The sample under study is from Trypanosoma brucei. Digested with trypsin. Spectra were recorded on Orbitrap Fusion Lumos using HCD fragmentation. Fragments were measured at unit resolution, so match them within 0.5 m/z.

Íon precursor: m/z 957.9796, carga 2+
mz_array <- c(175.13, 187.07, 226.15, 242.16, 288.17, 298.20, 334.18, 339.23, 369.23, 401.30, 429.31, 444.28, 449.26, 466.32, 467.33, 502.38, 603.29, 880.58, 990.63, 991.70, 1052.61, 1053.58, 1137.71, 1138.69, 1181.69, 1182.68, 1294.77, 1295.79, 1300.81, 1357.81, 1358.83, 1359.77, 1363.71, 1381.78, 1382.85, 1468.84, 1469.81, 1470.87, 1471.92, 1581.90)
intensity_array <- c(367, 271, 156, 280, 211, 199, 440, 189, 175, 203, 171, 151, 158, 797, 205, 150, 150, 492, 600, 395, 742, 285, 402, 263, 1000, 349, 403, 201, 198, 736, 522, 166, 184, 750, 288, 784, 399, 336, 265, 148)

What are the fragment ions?
y1 175.13
y2 288.17
y3 401.30
y4 502.38
y7 880.58
y9 1052.61
y10 1181.69
y11 1294.77
y12 1381.78
y13 1468.84
y14 1581.90
b2 187.07
b3 334.18
y12-H2O 1363.71
b4-H2O 429.31
b6-H2O 603.29
y9 13C 1053.58
y10 13C 1182.68
y11 13C 1295.79
y12 13C 1382.85
y13 13C 1469.81

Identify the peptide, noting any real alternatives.
EGFLSSIEGDSYQTLIR
Probability: 99%
Could also be: none

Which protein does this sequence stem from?
Uncharacterized protein (Tb06.26G9.1160, Q586Y6), residues 302 to 318.